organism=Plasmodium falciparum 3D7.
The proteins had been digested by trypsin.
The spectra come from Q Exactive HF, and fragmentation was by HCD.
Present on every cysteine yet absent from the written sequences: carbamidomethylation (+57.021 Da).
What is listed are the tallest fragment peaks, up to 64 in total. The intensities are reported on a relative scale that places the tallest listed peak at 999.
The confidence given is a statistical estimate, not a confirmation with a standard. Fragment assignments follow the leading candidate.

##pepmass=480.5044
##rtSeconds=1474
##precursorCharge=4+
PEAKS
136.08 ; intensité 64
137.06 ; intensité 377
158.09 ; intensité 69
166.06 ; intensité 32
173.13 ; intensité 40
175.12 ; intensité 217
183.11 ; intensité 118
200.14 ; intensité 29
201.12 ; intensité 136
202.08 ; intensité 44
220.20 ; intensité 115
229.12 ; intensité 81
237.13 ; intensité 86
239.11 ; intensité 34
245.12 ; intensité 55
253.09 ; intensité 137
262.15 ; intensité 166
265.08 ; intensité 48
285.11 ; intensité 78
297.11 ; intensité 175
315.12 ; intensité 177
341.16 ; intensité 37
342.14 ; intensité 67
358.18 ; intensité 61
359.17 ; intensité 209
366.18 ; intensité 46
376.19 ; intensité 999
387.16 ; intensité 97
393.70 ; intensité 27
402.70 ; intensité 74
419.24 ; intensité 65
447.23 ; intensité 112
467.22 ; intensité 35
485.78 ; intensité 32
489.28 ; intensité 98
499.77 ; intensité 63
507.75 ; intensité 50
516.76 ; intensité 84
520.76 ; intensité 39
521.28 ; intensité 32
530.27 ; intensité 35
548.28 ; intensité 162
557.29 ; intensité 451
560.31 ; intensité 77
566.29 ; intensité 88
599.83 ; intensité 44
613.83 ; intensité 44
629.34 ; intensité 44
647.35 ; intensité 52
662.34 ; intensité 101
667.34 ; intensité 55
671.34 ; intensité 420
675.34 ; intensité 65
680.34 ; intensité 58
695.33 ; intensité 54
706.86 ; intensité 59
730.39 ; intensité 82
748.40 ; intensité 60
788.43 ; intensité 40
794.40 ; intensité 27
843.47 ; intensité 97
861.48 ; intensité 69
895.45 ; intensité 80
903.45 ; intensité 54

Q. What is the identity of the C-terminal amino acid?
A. Arginine (R).

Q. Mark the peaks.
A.
- 158.09: y1-17
- 175.12: y1
- 201.12: a2
- 202.08: int(NS)
- 229.12: b2
- 237.13: int(VH)
- 239.11: int(HT)
- 245.12: y2-17
- 253.09: int(HD)
- 262.15: y2
- 358.18: y3-18
- 359.17: y3-17
- 366.18: int(LHD)
- 376.19: y3
- 447.23: b4-18
- 467.22: int(TLHD)
- 489.28: y4
- 499.77: b9-18(2+)
- 520.76: y9(2+)
- 548.28: b5-18
- 557.29: b10-18(2+)
- 560.31: y5
- 566.29: b5
- 613.83: b11-18(2+)
- 647.35: b6-18
- 671.34: b12-18(2+)
- 675.34: y6
- 680.34: b12(2+)
- 706.86: b13-18(2+)
- 748.40: b7-18
- 861.48: b8-18
- 903.45: y8

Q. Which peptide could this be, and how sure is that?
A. EVVHTVTLHDIDAINSR (99%)

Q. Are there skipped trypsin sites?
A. Zero missed sites.

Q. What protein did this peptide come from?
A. RuvB-like helicase (PF3D7_1362200, Q8ID85), residues 234 to 250 (other genes whose proteins hold it: 1).